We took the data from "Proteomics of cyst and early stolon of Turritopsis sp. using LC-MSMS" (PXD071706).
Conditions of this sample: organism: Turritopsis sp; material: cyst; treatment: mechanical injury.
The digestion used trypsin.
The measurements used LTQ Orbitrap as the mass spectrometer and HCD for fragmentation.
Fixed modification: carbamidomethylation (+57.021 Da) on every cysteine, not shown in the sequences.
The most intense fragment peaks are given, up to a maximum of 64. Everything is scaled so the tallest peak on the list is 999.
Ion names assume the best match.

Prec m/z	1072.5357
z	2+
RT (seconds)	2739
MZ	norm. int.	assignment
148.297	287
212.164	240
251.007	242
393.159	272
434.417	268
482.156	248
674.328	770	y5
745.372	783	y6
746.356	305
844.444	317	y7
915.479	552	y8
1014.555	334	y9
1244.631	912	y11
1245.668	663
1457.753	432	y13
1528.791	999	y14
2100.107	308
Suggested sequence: GCPTTVANVETVAVAPEICR, probability 0.90
Modified residues: only the fixed ones; Theoretical neutral mass: 2143.0402 Da; Share of listed intensity explained: 64%; Bonds covered: 8 of 19; Cleavage: one end was not made by the enzyme; Residues the ladder does not order: G1-V6, N8-V9, E10-T11, P16-R20